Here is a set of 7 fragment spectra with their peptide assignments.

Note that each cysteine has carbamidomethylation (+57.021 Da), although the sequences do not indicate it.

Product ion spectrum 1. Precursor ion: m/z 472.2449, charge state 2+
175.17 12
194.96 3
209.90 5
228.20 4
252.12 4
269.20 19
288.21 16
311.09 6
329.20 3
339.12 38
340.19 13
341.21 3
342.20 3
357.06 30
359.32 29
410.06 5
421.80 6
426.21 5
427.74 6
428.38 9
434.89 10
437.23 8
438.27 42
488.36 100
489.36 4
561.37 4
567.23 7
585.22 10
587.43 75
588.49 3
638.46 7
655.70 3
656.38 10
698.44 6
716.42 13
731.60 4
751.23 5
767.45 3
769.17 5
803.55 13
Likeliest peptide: [Delta:H(2)C(2)]-GGSEVEALR
Reliability: 0.85
PTMs: an acetaldehyde adduct on the N-terminus
Calculated mass: 942.4771 Da
Mass error: -1.9 ppm
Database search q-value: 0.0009
Order not shown by the fragments: G1-G2
Peak labels: 175.17 -> y1, 288.21 -> y2, 359.32 -> y3, 488.36 -> y4, 587.43 -> y5, 716.42 -> y6, 803.55 -> y7, 228.20 -> b3, 357.06 -> b4, 585.22 -> b6, 656.38 -> b7, 698.44 -> y6-H2O, 339.12 -> b4-H2O, 438.27 -> b5-H2O, 567.23 -> b6-H2O, 638.46 -> b7-H2O, 329.20 -> a4, 489.36 -> y4 M+1, 588.49 -> y5 M+1

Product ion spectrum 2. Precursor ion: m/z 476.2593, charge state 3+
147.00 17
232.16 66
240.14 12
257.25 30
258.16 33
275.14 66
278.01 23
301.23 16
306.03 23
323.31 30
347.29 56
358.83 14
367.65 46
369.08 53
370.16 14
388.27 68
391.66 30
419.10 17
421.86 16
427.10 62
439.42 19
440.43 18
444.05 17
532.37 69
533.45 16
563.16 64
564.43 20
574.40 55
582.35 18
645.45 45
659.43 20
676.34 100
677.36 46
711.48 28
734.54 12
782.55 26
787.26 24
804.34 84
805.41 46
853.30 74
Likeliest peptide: LQQVIEAAVQN[Deamidated]GR
Reliability: 0.98
PTMs: deamidation on N11
Calculated mass: 1425.7576 Da
Mass error: -1.1 ppm
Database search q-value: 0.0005
Order not shown by the fragments: L1-I5, V9-Q10, G12-R13
Peak labels: 232.16 -> y2, 347.29 -> y3, 574.40 -> y5, 645.45 -> y6, 323.31 -> y6^2+, 358.83 -> y7^2+, 582.35 -> b5, 711.48 -> b6, 782.55 -> b7, 564.43 -> b5-H2O

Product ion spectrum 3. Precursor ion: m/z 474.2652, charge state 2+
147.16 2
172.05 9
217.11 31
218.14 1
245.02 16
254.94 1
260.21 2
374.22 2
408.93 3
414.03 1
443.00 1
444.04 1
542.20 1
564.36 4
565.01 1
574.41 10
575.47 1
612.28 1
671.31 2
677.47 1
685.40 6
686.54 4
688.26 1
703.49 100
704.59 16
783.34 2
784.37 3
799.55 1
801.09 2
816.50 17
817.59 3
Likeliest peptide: MIENTVIK
Reliability: 0.99
PTMs: none
Calculated mass: 946.5158 Da
Mass error: +0.1 ppm
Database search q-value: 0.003
Order not shown by the fragments: N4-V6
Peak labels: 147.16 -> y1, 260.21 -> y2, 574.41 -> y5, 703.49 -> y6, 816.50 -> y7, 408.93 -> y7^2+, 245.02 -> b2, 374.22 -> b3, 685.40 -> y6-H2O, 784.37 -> b7-NH3, 217.11 -> a2, 575.47 -> y5 M+1, 704.59 -> y6 M+1, 817.59 -> y7 M+1

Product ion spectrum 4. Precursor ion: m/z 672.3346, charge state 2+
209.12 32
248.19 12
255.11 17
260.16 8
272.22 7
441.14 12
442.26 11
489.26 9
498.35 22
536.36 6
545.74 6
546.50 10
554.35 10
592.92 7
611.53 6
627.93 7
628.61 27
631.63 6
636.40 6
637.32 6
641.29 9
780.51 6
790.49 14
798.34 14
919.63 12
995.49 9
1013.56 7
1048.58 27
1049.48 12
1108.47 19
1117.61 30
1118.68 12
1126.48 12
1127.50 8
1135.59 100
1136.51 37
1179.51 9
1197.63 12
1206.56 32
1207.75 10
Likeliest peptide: HASQ[Deamidated]ELMNTIAK
Reliability: 0.98
PTMs: deamidation on Q4
Calculated mass: 1342.6551 Da
Mass error: -0.3 ppm
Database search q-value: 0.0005
Order not shown by the fragments: L6-M7, N8-T9
Peak labels: 546.50 -> y5, 790.49 -> y7, 919.63 -> y8, 1048.58 -> y9, 1135.59 -> y10, 1206.56 -> y11, 209.12 -> b2, 554.35 -> b5, 798.34 -> b7, 1013.56 -> b9, 1126.48 -> b10, 1197.63 -> b11, 1117.61 -> y10-H2O, 536.36 -> b5-H2O, 780.51 -> b7-H2O, 995.49 -> b9-H2O, 1108.47 -> b10-H2O, 1179.51 -> b11-H2O, 1049.48 -> y9 M+1, 1118.68 -> y10-H2O M+1, 1127.50 -> b10 M+1, 1136.51 -> y10 M+1, 1207.75 -> y11 M+1

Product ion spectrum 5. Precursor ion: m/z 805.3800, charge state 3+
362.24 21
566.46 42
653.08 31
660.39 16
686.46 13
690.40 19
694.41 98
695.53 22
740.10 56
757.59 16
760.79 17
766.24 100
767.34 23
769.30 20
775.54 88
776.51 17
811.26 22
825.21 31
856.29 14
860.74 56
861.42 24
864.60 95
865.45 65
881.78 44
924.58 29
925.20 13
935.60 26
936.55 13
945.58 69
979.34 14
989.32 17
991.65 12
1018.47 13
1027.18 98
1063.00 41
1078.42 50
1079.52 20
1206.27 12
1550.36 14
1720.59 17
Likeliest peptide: [Acetyl]-DGFYQIVNVQSDAAAVQEFDR
Reliability: 0.85
PTMs: acetylation on the N-terminus
Calculated mass: 2413.1186 Da
Mass error: -0.2 ppm
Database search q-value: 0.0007
Order not shown by the fragments: D1-F3, Q10-A13, E18-F19, D20-R21
Peak labels: 566.46 -> y4, 694.41 -> y5, 864.60 -> y7, 935.60 -> y8, 775.54 -> y14^2+, 825.21 -> y15^2+, 881.78 -> y16^2+, 945.58 -> y17^2+, 1027.18 -> y18^2+, 362.24 -> b3, 766.24 -> b6, 979.34 -> b8, 1078.42 -> b9, 740.10 -> b13^2+, 811.26 -> b15^2+, 860.74 -> b16^2+, 925.20 -> b17^2+, 1063.00 -> b19^2+, 989.32 -> b18^2+ or y9-NH3, 1018.47 -> y18-H2O^2+ or y18-NH3^2+, 695.53 -> y5 M+1, 767.34 -> b6 M+1, 936.55 -> y8 M+1, 1079.52 -> b9 M+1

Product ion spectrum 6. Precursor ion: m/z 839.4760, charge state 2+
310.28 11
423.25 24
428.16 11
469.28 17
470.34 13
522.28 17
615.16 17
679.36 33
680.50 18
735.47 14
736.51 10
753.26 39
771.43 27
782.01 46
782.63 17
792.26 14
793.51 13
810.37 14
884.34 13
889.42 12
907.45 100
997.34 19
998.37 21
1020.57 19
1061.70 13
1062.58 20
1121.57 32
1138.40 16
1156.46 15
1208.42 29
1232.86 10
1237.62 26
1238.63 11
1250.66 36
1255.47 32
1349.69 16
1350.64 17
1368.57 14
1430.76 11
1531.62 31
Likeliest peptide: SQLVQ[Deamidated]TIGNTIVLYK
Reliability: 0.99
PTMs: deamidation on Q5
Calculated mass: 1676.9349 Da
Mass error: +1.5 ppm
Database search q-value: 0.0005
Order not shown by the fragments: S1-L3, G8-I11
Peak labels: 310.28 -> y2, 423.25 -> y3, 522.28 -> y4, 907.45 -> y8, 1020.57 -> y9, 1121.57 -> y10, 1250.66 -> y11, 1349.69 -> y12, 428.16 -> b4, 771.43 -> b7, 1156.46 -> b11, 1255.47 -> b12, 1368.57 -> b13, 1531.62 -> b14, 889.42 -> y8-H2O, 753.26 -> b7-H2O, 810.37 -> b8-H2O, 1237.62 -> b12-H2O, 1350.64 -> b13-H2O

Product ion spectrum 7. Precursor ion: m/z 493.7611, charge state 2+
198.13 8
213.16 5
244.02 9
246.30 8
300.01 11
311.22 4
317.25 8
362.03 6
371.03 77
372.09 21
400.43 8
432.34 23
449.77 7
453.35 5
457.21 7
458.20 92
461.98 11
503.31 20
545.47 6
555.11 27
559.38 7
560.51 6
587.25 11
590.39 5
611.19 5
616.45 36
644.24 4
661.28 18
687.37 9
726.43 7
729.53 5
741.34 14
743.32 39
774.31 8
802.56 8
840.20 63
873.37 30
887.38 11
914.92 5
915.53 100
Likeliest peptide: [Formyl]-GVDALADAVK
Reliability: 0.90
PTMs: formylation on the N-terminus
Calculated mass: 985.5080 Da
Mass error: -0.4 ppm
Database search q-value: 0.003
Order not shown by the fragments: G1-V2
Peak labels: 246.30 -> y2, 317.25 -> y3, 432.34 -> y4, 503.31 -> y5, 616.45 -> y6, 687.37 -> y7, 802.56 -> y8, 300.01 -> b3, 371.03 -> b4, 555.11 -> b6, 741.34 -> b8, 840.20 -> b9, 372.09 -> b4 M+1

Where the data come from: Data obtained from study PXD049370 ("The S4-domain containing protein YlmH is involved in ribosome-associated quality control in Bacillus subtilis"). Sample from Bacillus subtilis subsp. subtilis str. 168. The study looks for new ribosome rescue factors in Bacillus subtilis and identifies YlmH as a ribosome-associated quality control factor. Proteomics of anti-FLAG pull-downs (YlmH-FLAG, other tagged proteins and an untagged control) confirmed that YlmH co-purifies with 50S ribosomal subunit proteins. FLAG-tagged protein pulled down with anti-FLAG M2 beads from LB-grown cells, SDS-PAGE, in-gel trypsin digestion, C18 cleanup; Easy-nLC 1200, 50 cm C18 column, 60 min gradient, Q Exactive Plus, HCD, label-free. Cleavage enzyme: trypsin. Measured on Q Exactive Plus. Low-resolution MS/MS; allow 0.5 m/z on fragment masses.